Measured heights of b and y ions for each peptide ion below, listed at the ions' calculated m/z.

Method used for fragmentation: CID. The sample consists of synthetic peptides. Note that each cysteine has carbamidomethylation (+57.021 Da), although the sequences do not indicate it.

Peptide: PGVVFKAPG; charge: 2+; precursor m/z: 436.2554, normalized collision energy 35
> 155.081   50 b2
> 173.092   92 y2
> 244.129   32 y3
> 254.150   82 b3
> 309.684   2 y6^2
> 350.213   6 b7^2
> 353.218   52 b4
> 359.218   2 y7^2
> 372.224   22 y4
> 387.729   2 y8^2
> 398.739   25 b8^2
> 500.287   21 b5
> 519.293   100 y5
> 618.361   85 y6
> 628.382   32 b6
> 699.419   75 b7
> 717.429   28 y7
> 774.451   27 y8

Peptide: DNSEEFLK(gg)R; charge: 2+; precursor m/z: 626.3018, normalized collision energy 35
> 230.077   19 b2
> 317.109   11 b3
> 339.208   2 y4^2
> 403.730   1 y5^2
> 417.257   72 y2
> 446.152   11 b4
> 468.251   3 y6^2
> 511.767   42 y7^2
> 530.341   73 y3
> 539.246   9 b8^2
> 568.788   62 y8^2
> 575.194   19 b5
> 677.409   100 y4
> 722.263   18 b6
> 806.452   90 y5
> 835.347   14 b7
> 935.495   40 y6
> 1022.527   49 y7
> 1077.485   24 b8

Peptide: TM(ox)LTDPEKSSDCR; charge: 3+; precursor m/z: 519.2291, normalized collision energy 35
> 249.090   12 b2
> 335.150   37 y2
> 362.174   8 b3
> 376.671   2 y6^2
> 441.193   1 y7^2
> 450.177   2 y3
> 463.222   3 b4
> 489.719   93 y8^2
> 510.239   9 b9^2
> 537.209   2 y4
> 547.233   5 y9^2
> 578.249   32 b5
> 597.756   25 y10^2
> 611.269   28 b11^2
> 624.241   8 y5
> 654.298   100 y11^2
> 727.816   6 y12^2
> 752.336   1 y6
> 804.344   4 b7

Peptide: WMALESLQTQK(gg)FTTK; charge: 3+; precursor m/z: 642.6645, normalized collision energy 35
> 248.160   2 y2
> 318.127   11 b2
> 349.208   4 y3
> 369.711   2 y5^2
> 389.164   8 b3
> 433.740   1 y6^2
> 484.264   11 y7^2
> 496.277   8 y4
> 502.248   2 b4
> 548.293   6 y8^2
> 604.835   7 y9^2
> 631.291   41 b5
> 648.351   19 y10^2
> 712.873   8 y11^2
> 715.858   2 b11^2
> 718.323   1 b6
> 738.414   6 y5
> 769.415   18 y12^2
> 804.933   100 y13^2
> 831.407   2 b7
> 866.473   4 y6
> 870.453   13 y14^2
> 890.440   2 b14^2
> 959.466   1 b8
> 967.521   6 y7
> 1095.579   3 y8

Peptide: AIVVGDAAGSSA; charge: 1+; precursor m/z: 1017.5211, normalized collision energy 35
> 383.265   1 b4
> 440.287   4 b5
> 463.215   4 y6
> 555.314   9 b6
> 578.242   2 y7
> 626.351   26 b7
> 635.263   19 y8
> 697.388   59 b8
> 734.332   35 y9
> 754.409   53 b9
> 833.400   21 y10
> 841.441   100 b10
> 928.473   59 b11
> 946.484   1 y11

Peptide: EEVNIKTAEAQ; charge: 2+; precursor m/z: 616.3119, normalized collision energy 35
> 218.114   13 y2
> 259.092   6 b2
> 347.156   5 y3
> 358.161   4 b3
> 418.193   3 y4
> 437.735   3 y8^2
> 472.204   3 b4
> 487.269   8 y9^2
> 519.241   14 y5
> 543.277   2 b10^2
> 551.791   2 y10^2
> 585.288   23 b5
> 647.336   100 y6
> 713.383   3 b6
> 760.420   16 y7
> 814.430   2 b7
> 874.463   29 y8
> 885.468   9 b8
> 973.531   16 y9
> 1014.510   18 b9
> 1085.547   26 b10

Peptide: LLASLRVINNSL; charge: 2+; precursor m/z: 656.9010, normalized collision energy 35
> 219.134   5 y2
> 227.175   6 b2
> 298.213   6 b3
> 327.719   14 b6^2
> 333.177   6 y3
> 377.253   1 b7^2
> 385.245   5 b4
> 433.795   3 b8^2
> 447.220   44 y4
> 464.782   2 y8^2
> 490.816   5 b9^2
> 498.329   8 b5
> 508.298   7 y9^2
> 543.817   19 y10^2
> 547.838   25 b10^2
> 560.304   22 y5
> 591.354   78 b11^2
> 600.359   73 y11^2
> 753.498   22 b7
> 815.473   14 y7
> 866.582   100 b8
> 928.557   5 y8
> 980.625   24 b9
> 1015.589   7 y9
> 1086.627   17 y10
> 1094.668   14 b10
> 1181.700   1 b11
> 1199.711   2 y11

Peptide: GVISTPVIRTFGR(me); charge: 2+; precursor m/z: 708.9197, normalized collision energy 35
> 246.156   3 y2
> 270.181   7 b3
> 357.213   4 b4
> 382.232   3 y6^2
> 393.224   8 y3
> 458.261   3 b5
> 462.287   3 b9^2
> 480.293   33 y8^2
> 494.272   21 y4
> 512.811   2 b10^2
> 530.817   15 y9^2
> 555.314   3 b6
> 574.333   23 y10^2
> 586.345   3 b11^2
> 630.875   24 y11^2
> 650.373   6 y5
> 654.382   6 b7
> 680.409   100 y12^2
> 763.457   3 y6
> 767.466   1 b8
> 862.526   2 y7
> 923.567   11 b9
> 959.578   34 y8
> 1024.615   5 b10
> 1060.626   4 y9
> 1147.658   7 y10
> 1171.683   5 b11
> 1228.705   31 b12

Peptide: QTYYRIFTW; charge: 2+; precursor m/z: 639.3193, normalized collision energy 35
> 205.097   54 y1
> 230.114   10 b2
> 306.145   100 y2
> 393.177   4 b3
> 453.213   22 y3
> 486.751   16 b7^2
> 524.766   9 y7^2
> 537.274   71 b8^2
> 556.240   4 b4
> 566.297   12 y4
> 575.290   1 y8^2
> 712.341   7 b5
> 722.398   33 y5
> 825.425   19 b6
> 885.462   26 y6
> 972.494   46 b7
> 1048.525   34 y7
> 1073.542   53 b8
> 1149.573   2 y8

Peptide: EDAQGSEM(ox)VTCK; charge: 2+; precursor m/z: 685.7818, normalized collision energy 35
> 245.077   2 b2
> 307.143   16 y2
> 316.114   4 b3
> 408.191   53 y3
> 444.173   9 b4
> 464.199   5 y8^2
> 501.194   3 b5
> 507.260   15 y4
> 528.228   23 y9^2
> 563.747   22 y10^2
> 588.226   3 b6
> 621.260   6 y11^2
> 654.295   22 y5
> 717.269   3 b7
> 783.338   24 y6
> 864.304   4 b8
> 870.370   23 y7
> 927.391   100 y8
> 963.372   12 b9
> 1055.450   8 y9
> 1064.420   5 b10
> 1126.487   3 y10
> 1224.451   5 b11

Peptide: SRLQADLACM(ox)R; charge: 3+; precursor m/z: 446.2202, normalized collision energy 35
> 175.119   2 y1
> 241.596   12 y3^2
> 243.145   1 b4^2
> 244.140   1 b2
> 277.115   20 y4^2
> 278.664   3 b5^2
> 322.154   7 y2
> 333.657   14 y5^2
> 336.177   15 b6^2
> 357.224   1 b3
> 391.170   7 y6^2
> 392.719   62 b7^2
> 426.689   4 y7^2
> 428.238   64 b8^2
> 482.185   100 y3
> 485.283   7 b4
> 508.253   7 b9^2
> 553.222   57 y4
> 556.320   5 b5
> 581.771   2 b10^2
> 666.306   9 y5
> 671.347   13 b6
> 781.333   2 y6
> 784.431   9 b7
> 855.468   3 b8